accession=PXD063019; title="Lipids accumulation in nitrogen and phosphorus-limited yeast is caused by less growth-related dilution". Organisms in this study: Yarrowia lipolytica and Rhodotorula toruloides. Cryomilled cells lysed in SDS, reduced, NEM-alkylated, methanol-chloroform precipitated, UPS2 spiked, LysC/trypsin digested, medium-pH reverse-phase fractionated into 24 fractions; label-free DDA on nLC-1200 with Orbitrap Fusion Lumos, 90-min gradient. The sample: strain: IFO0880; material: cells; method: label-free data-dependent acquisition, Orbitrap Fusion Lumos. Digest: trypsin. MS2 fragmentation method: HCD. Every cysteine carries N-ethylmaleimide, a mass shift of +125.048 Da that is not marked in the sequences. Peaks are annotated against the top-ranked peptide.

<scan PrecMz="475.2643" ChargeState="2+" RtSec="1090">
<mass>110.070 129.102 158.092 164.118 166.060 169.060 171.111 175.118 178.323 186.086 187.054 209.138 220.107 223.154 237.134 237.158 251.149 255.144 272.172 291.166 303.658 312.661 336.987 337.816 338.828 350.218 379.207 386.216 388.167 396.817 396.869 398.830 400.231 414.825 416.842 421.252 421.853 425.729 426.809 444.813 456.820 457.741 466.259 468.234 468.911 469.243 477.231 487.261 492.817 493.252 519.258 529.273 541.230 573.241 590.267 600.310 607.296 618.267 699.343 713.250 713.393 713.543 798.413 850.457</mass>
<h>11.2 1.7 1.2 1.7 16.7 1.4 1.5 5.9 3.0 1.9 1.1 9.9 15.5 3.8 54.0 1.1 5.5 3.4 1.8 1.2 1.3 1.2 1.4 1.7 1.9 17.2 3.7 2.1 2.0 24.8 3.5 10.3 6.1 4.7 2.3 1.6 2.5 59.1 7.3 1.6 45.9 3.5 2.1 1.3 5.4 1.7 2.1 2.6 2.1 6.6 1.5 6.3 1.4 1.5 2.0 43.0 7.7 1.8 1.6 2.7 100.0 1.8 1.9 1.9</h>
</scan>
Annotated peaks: Imm-H 110.070; y1-NH3+ 158.092; y1+ 175.118; a2+ 209.138; internal HL-CO 223.154; b2+ 237.134; internal HL 251.149; y2-NH3+ 255.144; y2+ 272.172; b3+ 350.218; b7-H2O++ 379.207; y3+ 400.231; b4+ 421.252; y7++ 425.729; parent-H2O++ 466.259; y4+ 529.273; y5+ 600.310; y6+ 713.393; y7+ 850.457
Hits:
- VHLAEQPR (99%)
Elemental formula: C41H68N14O12; Monoisotopic mass: 948.5141 Da; Explained intensity: 62%; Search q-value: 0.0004; Termini: one end was not made by the enzyme; Order not shown by the fragments: none